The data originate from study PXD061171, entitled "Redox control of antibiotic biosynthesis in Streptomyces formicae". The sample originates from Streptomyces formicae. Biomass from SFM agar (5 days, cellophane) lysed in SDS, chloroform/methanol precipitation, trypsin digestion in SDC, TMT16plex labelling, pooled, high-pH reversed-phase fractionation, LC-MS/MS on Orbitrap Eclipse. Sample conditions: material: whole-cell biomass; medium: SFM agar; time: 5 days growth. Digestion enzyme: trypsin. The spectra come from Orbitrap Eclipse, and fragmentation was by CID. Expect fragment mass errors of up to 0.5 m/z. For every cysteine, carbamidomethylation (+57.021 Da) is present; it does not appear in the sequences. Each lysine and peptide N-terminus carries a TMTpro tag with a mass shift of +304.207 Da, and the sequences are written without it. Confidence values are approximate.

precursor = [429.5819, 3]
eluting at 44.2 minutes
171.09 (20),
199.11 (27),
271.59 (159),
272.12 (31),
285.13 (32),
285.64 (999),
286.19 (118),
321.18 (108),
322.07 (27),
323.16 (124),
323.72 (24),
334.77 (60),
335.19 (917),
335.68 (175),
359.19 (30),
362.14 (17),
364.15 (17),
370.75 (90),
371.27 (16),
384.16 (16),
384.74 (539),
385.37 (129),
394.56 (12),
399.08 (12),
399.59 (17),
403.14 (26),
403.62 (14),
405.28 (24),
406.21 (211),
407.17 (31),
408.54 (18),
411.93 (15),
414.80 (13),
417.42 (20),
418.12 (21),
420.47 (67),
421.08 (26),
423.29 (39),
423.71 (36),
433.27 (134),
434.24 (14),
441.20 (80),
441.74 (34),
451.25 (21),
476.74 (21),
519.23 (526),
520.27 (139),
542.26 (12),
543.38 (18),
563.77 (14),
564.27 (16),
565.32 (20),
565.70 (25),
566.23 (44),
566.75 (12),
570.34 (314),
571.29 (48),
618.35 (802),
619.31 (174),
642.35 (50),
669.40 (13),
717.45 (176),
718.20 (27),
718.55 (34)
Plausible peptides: {"GAHVVLACR": "very strong, 99%"}
Modifications: only the fixed ones | Precursor mass error: -0.8 ppm | Intensity explained: 76% | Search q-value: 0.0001 | From protein: Putative oxidoreductase/Short-chain dehydrogenase (KY5_2549, A0A291Q7U7) | Position in protein: 38-46 | Order not fixed by the main ion series: G1-A2, C8-R9
Labelled peaks:
m/z 335.19: y2
m/z 406.21: y3
m/z 519.23: y4
m/z 618.35: y5
m/z 717.45: y6
m/z 359.19: y6++
m/z 433.27: b2
m/z 570.34: b3
m/z 335.68: b4++
m/z 384.74: b5++
m/z 441.20: b6++
m/z 476.74: b7++
m/z 405.28: a2
m/z 285.64: b3++ or y7+++
m/z 407.17: y3 isotope
m/z 434.24: b2 isotope
m/z 520.27: y4 isotope
m/z 571.29: b3 isotope
m/z 619.31: y5 isotope